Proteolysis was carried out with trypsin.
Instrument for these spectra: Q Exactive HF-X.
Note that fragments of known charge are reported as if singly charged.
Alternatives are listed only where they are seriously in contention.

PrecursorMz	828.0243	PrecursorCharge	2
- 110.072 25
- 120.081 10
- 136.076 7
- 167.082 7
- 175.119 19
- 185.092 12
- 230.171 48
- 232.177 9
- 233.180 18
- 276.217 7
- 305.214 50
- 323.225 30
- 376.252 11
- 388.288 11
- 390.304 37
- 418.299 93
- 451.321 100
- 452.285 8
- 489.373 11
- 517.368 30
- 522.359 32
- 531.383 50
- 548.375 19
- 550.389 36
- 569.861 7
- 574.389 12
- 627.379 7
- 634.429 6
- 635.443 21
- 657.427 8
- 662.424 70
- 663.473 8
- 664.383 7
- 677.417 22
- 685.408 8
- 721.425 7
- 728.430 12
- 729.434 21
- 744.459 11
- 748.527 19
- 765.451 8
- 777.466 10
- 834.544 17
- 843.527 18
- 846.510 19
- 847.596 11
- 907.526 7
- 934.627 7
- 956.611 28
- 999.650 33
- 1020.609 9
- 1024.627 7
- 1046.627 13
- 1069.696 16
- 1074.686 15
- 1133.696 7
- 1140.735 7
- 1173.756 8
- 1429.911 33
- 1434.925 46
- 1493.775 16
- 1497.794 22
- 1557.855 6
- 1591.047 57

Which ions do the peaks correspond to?
451.321 -> y1, 522.359 -> y2, 635.443 -> y3, 748.527 -> y4, 847.596 -> y5, 934.627 -> y6, 418.299 -> b1, 517.368 -> b2, 574.389 -> b3, 721.425 -> b4, 907.526 -> b6, 1020.609 -> b7, 1133.696 -> b8, 1074.686 -> y8-CH4SO, 1173.756 -> y9-CH4SO, 657.427 -> b4-CH4SO, 744.459 -> b5-CH4SO, 843.527 -> b6-CH4SO, 956.611 -> b7-CH4SO, 1069.696 -> b8-CH4SO, 1140.735 -> b9-CH4SO, 390.304 -> a1, 489.373 -> a2, 305.214 -> tag ion

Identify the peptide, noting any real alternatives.
[+304.2071]-LVGM[+15.9949]SVLLAK[+304.2071] (99%)